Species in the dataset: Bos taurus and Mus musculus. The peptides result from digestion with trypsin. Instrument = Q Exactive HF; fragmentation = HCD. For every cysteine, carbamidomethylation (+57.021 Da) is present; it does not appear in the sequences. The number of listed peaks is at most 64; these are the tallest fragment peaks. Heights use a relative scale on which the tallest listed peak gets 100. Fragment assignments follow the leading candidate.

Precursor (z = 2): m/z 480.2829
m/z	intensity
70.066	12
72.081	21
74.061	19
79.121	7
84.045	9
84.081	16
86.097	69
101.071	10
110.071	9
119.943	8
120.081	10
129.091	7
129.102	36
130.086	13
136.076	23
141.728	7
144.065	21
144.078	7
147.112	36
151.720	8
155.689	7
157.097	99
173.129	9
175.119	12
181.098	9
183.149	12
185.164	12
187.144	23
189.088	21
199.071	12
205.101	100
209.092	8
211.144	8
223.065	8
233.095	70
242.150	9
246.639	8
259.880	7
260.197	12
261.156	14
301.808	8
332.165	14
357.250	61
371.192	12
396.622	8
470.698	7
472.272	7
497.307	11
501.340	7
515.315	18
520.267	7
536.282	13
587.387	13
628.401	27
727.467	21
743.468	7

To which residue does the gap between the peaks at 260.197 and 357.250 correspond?
The spacing comes out at 97.053. That corresponds to proline (P), residue mass 97.053.

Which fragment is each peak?
70.066: P immonium; 72.081: V immonium; 74.061: a1; 84.081: K-17 immonium; 86.097: L/I immonium; 129.102: y1-18; 130.086: y1-17; 147.112: y1; 183.149: internal PL-28; 205.101: a2; 211.144: internal PL; 233.095: b2; 260.197: y2; 332.165: b3; 357.250: y3; 497.307: y5-18; 515.315: y5; 628.401: y6; 727.467: y7

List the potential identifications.
TMVLGTPLK (99%)

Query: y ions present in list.
y1, y2, y3, y5, y6 and y7.

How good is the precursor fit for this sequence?
Since the calculated m/z is 480.2833, the error works out to -0.9 ppm.

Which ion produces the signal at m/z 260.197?
mz=260.197; ion=y2; description=the last 2 residues (LK), charge 1+